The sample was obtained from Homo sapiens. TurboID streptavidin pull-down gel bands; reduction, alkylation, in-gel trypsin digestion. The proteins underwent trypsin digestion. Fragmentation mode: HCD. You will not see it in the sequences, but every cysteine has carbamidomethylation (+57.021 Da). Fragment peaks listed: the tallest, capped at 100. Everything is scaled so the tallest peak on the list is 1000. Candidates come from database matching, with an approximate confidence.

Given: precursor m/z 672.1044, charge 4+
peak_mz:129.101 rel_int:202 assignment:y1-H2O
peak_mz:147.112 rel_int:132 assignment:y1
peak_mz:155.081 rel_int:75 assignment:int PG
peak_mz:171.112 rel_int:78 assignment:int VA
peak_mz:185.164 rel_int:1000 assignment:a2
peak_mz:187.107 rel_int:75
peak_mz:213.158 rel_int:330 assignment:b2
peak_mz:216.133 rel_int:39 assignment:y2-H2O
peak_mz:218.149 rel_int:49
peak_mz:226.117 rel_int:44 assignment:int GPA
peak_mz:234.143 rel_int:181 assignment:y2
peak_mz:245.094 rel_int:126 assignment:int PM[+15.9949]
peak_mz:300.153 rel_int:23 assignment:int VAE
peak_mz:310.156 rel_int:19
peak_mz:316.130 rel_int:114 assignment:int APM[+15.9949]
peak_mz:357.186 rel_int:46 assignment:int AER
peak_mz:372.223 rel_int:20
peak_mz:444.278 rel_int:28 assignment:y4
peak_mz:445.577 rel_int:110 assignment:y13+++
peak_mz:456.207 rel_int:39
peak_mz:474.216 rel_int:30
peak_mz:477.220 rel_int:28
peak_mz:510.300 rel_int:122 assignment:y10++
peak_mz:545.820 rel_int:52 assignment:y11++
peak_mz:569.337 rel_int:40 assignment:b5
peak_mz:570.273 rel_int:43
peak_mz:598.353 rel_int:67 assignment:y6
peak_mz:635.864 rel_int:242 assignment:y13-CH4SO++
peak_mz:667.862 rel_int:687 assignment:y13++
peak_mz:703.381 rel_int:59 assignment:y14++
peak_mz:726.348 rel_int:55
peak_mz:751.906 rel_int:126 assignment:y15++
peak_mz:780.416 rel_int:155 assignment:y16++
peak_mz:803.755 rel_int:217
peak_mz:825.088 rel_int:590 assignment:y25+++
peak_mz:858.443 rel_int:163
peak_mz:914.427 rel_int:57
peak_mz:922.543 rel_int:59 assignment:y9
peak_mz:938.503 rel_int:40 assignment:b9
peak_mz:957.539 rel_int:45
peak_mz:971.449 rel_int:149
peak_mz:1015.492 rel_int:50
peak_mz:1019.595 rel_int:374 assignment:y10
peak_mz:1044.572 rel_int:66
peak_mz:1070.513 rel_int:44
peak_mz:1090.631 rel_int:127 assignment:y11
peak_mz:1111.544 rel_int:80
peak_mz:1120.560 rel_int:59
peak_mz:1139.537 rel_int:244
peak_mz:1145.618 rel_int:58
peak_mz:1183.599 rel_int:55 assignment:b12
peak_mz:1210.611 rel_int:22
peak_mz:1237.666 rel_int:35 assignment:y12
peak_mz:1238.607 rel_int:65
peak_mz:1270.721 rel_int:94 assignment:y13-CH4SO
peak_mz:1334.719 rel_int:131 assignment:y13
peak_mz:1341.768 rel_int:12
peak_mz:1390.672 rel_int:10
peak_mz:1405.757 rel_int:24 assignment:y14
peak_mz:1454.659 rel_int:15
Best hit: IVAERPGTNSTGPAPM[+15.9949]APPRAPGPLSK
Chance of being right: 0.99
Next best: none
Modifications: oxidation on M16
Elemental formula: C116H193N35O36S
Error: -6.8 ppm
Cleavages seen: 15 of 26
Protein match: Transcription intermediary factor 1-beta (TRIM28, Q13263)
Protein positions: 408-434
Organism: Homo sapiens